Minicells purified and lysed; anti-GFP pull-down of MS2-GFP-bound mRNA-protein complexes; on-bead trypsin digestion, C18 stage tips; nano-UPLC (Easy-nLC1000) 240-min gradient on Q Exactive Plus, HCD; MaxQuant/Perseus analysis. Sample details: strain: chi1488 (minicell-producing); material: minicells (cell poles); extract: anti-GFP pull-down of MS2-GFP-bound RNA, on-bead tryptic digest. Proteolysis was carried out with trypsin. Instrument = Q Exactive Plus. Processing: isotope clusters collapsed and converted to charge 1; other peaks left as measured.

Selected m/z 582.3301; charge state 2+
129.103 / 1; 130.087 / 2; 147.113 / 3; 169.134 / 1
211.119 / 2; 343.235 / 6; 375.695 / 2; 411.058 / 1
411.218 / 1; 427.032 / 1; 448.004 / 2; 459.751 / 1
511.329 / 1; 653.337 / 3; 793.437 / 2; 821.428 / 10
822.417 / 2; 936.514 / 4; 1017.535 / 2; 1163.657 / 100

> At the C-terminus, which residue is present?
Lysine (K).

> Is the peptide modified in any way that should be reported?
The answer is no.

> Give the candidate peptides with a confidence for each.
ARPAEQPAPVK 99%

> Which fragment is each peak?
y1 (147.113), y3 (343.235), y5 (511.329), y9 (936.514), b6 (653.337), b7 2+ (375.695), b8 (821.428), b8 2+ (411.218), b9 2+ (459.751), b10 (1017.535), y1-H2O (129.103), y1-NH3 (130.087), b2-NH3 (211.119), a8 (793.437), p (1163.657)

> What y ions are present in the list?
y1, y3, y5 and y9.

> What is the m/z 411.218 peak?
m/z 411.218 is assigned as b8 2+, that is, the first 8 residues (ARPAEQPA), charge 2+.